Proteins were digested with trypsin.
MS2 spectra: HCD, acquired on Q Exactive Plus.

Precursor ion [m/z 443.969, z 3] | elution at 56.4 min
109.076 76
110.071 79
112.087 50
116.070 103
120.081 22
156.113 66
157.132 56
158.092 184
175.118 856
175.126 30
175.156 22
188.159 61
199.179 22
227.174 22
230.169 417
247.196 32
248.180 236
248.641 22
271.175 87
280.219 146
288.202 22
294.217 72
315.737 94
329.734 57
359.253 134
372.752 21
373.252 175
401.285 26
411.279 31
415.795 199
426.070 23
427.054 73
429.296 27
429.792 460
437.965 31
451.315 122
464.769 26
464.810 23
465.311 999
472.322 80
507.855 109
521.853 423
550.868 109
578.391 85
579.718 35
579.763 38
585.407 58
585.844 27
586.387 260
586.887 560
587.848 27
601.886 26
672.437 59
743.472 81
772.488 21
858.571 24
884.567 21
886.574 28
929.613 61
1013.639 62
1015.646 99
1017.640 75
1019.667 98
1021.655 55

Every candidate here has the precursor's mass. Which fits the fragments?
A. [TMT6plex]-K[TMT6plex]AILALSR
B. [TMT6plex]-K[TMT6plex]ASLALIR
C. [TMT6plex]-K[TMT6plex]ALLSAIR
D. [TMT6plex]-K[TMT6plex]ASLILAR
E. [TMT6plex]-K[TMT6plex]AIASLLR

B, namely [TMT6plex]-K[TMT6plex]ASLALIR.

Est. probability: 99%
Fragment annotation:
  112.09 imm R-NH3
  158.09 y_1-NH3
  175.12 y_1
  199.18 internal-LI-CO
  227.17 internal-LI
  230.17 whole tag
  271.18 y_2-NH3
  288.20 y_2
  294.22 b_1++
  329.73 b_2++
  373.25 b_3++
  401.29 y_3
  429.79 b_4++
  437.97 precursor-H2O+++
  465.31 b_5++
  472.32 y_4
  521.85 b_6++
  578.39 b_7++
  585.41 y_5
  672.44 y_6
  743.47 y_7
  858.57 b_4
  929.61 b_5